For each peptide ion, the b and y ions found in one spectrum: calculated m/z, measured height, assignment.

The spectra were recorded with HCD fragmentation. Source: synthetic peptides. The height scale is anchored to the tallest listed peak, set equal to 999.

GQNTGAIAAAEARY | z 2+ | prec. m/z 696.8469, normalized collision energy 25
* 182.081 ; intensité 40 "y1"
* 186.087 ; intensité 280 "b2"
* 300.130 ; intensité 110 "b3"
* 338.182 ; intensité 50 "y2"
* 401.178 ; intensité 210 "b4"
* 409.219 ; intensité 190 "y3"
* 458.199 ; intensité 30 "b5"
* 529.237 ; intensité 90 "b6"
* 538.262 ; intensité 160 "y4"
* 604.307 ; intensité 120 "y12++"
* 606.310 ; intensité 180 "b13++"
* 609.299 ; intensité 330 "y5"
* 642.321 ; intensité 130 "b7"
* 668.336 ; intensité 80 "y13++"
* 680.336 ; intensité 480 "y6"
* 713.358 ; intensité 70 "b8"
* 751.373 ; intensité 999 "y7"
* 784.395 ; intensité 60 "b9"
* 855.432 ; intensité 40 "b10"
* 864.457 ; intensité 559 "y8"
* 935.495 ; intensité 250 "y9"
* 984.474 ; intensité 30 "b11"
* 992.516 ; intensité 579 "y10"
* 1093.564 ; intensité 240 "y11"
* 1207.607 ; intensité 210 "y12"

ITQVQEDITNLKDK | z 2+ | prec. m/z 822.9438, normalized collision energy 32
* 147.113 ; intensité 128 "y1"
* 215.139 ; intensité 257 "b2"
* 262.140 ; intensité 400 "y2"
* 343.198 ; intensité 699 "b3"
* 390.235 ; intensité 457 "y3"
* 442.266 ; intensité 357 "b4"
* 503.319 ; intensité 257 "y4"
* 570.325 ; intensité 57 "b5"
* 602.314 ; intensité 29 "y10++"
* 617.362 ; intensité 357 "y5"
* 651.849 ; intensité 143 "y11++"
* 692.378 ; intensité 86 "b12++"
* 699.367 ; intensité 71 "b6"
* 715.878 ; intensité 128 "y12++"
* 718.409 ; intensité 685 "y6"
* 766.402 ; intensité 228 "y13++"
* 814.394 ; intensité 200 "b7"
* 831.493 ; intensité 457 "y7"
* 946.520 ; intensité 614 "y8"
* 1075.563 ; intensité 842 "y9"
* 1142.569 ; intensité 29 "b10"
* 1203.622 ; intensité 999 "y10"
* 1302.690 ; intensité 785 "y11"
* 1430.749 ; intensité 171 "y12"
* 1531.796 ; intensité 57 "y13"

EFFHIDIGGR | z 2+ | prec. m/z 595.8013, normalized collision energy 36
* 175.119 ; intensité 120 "y1"
* 232.140 ; intensité 20 "y2"
* 277.118 ; intensité 220 "b2"
* 289.162 ; intensité 160 "y3"
* 384.212 ; intensité 629 "y7++"
* 402.246 ; intensité 999 "y4"
* 424.187 ; intensité 10 "b3"
* 457.746 ; intensité 120 "y8++"
* 517.273 ; intensité 869 "y5"
* 531.280 ; intensité 30 "y9++"
* 561.246 ; intensité 90 "b4"
* 630.357 ; intensité 939 "y6"
* 674.330 ; intensité 10 "b5"
* 767.416 ; intensité 559 "y7"
* 789.357 ; intensité 20 "b6"
* 914.484 ; intensité 210 "y8"

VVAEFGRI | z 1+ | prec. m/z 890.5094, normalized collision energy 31
* 199.144 ; intensité 280 "b2"
* 270.181 ; intensité 380 "b3"
* 288.203 ; intensité 70 "y2"
* 345.224 ; intensité 130 "y3"
* 399.224 ; intensité 480 "b4"
* 492.293 ; intensité 999 "y4"
* 546.292 ; intensité 170 "b5"
* 692.373 ; intensité 80 "y6"
* 759.415 ; intensité 619 "b7"

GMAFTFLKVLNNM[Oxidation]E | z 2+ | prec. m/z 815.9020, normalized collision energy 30
* 148.060 ; intensité 250 "y1"
* 189.069 ; intensité 539 "b2"
* 260.106 ; intensité 999 "b3"
* 295.096 ; intensité 549 "y2"
* 407.175 ; intensité 90 "b4"
* 409.139 ; intensité 220 "y3"
* 523.182 ; intensité 190 "y4"
* 636.266 ; intensité 110 "y5"
* 735.334 ; intensité 90 "y6"
* 863.429 ; intensité 350 "y7"
* 976.513 ; intensité 310 "y8"
* 995.538 ; intensité 280 "b9"
* 1108.622 ; intensité 260 "b10"
* 1123.582 ; intensité 270 "y9"
* 1224.629 ; intensité 310 "y10"
* 1371.698 ; intensité 110 "y11"

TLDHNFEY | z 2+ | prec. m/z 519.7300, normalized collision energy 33
* 182.081 ; intensité 999 "y1"
* 215.139 ; intensité 80 "b2"
* 291.138 ; intensité 30 "b5++"
* 311.124 ; intensité 20 "y2"
* 330.166 ; intensité 20 "b3"
* 364.672 ; intensité 20 "b6++"
* 467.225 ; intensité 110 "b4"
* 581.268 ; intensité 340 "b5"
* 728.336 ; intensité 270 "b6"
* 824.321 ; intensité 30 "y6"

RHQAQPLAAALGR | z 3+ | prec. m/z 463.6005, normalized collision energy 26
* 175.119 ; intensité 10 "y1"
* 211.617 ; intensité 80 "b3++"
* 232.140 ; intensité 50 "y2"
* 247.135 ; intensité 130 "b4++"
* 294.167 ; intensité 60 "b2"
* 311.164 ; intensité 999 "b5++"
* 345.224 ; intensité 100 "y3"
* 359.691 ; intensité 390 "b6++"
* 384.740 ; intensité 420 "y8++"
* 416.233 ; intensité 170 "b7++"
* 422.226 ; intensité 50 "b3"
* 451.751 ; intensité 180 "b8++"
* 487.299 ; intensité 480 "y5"
* 493.263 ; intensité 240 "b4"
* 558.336 ; intensité 979 "y6"
* 621.322 ; intensité 829 "b5"
* 671.420 ; intensité 160 "y7"
* 768.473 ; intensité 689 "y8"
* 831.458 ; intensité 40 "b7"
* 902.495 ; intensité 30 "b8"